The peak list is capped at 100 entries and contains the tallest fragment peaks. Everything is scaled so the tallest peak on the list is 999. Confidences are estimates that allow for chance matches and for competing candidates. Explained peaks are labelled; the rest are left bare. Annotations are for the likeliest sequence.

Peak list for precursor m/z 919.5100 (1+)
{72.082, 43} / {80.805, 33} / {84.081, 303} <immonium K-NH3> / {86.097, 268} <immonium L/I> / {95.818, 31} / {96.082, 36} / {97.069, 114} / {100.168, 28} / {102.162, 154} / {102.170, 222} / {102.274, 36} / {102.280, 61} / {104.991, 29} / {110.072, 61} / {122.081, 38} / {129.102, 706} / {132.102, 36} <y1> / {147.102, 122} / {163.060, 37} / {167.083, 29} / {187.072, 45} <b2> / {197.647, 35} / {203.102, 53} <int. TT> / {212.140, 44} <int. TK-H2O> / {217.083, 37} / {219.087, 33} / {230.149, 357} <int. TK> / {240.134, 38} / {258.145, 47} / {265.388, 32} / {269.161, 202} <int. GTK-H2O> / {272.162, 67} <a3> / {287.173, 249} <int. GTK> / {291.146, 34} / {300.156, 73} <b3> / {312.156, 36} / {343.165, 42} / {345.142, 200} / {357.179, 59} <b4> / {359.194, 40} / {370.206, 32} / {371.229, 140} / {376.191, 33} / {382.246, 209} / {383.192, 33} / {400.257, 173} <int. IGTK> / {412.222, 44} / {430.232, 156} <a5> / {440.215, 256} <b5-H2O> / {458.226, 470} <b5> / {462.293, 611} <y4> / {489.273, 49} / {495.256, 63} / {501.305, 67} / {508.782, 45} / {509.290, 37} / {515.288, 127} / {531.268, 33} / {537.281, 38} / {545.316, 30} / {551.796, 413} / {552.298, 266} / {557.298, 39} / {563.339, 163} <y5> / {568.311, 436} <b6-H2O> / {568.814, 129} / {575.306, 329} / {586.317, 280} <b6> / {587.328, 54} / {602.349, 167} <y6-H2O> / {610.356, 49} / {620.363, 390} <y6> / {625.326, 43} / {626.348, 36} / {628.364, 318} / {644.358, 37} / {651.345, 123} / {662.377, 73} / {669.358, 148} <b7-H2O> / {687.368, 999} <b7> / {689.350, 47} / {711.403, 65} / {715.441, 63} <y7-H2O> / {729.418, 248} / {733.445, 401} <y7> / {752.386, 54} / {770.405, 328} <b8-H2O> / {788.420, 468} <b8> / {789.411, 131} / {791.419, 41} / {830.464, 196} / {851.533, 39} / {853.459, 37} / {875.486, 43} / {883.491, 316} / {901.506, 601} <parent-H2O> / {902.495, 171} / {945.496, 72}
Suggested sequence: GEIGTKTTL (0.99)
Modified residues: none; Monoisotopic mass: 918.5022 Da; Bonds covered: 7 of 8; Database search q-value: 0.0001; Taxon: Homo sapiens

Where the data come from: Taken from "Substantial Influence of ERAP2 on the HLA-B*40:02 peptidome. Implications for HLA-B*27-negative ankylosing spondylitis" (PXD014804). Source species: Homo sapiens. The study asks how the aminopeptidase ERAP2 shapes the peptide repertoire presented by HLA-B*40:02, an MHC class I allele linked to ankylosing spondylitis. HLA-B*40:02-bound peptides from wild-type and CRISPR ERAP2-knockout C1R-B*40:02 transfectant cells were compared by label-free quantitative LC-MS/MS, with three independent preparations per cell line. Sample conditions: strain: HMy2.C1R transfected with HLA-B*40:02; material: B lymphoblastoid cells; extract: HLA class I-bound peptides (W6/32 immunoaffinity, acid elution). A protease was not used on the sample before the peptides were measured. Fragmentation was carried out by HCD, with Q Exactive as the instrument.